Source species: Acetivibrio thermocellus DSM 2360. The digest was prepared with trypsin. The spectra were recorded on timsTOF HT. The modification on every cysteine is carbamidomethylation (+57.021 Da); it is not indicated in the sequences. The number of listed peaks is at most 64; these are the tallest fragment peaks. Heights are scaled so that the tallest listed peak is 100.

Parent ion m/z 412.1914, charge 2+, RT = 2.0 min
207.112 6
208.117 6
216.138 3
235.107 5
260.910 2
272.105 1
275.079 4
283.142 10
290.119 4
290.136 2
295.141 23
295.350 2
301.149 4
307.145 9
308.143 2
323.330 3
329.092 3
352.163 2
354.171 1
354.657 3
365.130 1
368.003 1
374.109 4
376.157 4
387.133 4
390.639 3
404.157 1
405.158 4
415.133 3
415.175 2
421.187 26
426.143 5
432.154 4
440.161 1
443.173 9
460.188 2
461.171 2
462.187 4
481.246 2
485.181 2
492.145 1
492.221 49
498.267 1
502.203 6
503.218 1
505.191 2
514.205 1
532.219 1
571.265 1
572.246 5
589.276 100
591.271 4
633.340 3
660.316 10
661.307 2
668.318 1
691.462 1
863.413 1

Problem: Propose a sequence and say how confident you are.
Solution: YAPANCK
Assignment confidence: 99%
Lower-ranked matches: -

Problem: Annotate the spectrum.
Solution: y2 307.15, y3 421.19, y4 492.22, y5 589.28, y5(2+) 295.14, y6 660.32, b2 235.11, y2-NH3 290.12, y3-NH3 404.16, y5-NH3 572.25, a2 207.11, int NC 275.08, int PAN 283.14, int PANC 443.17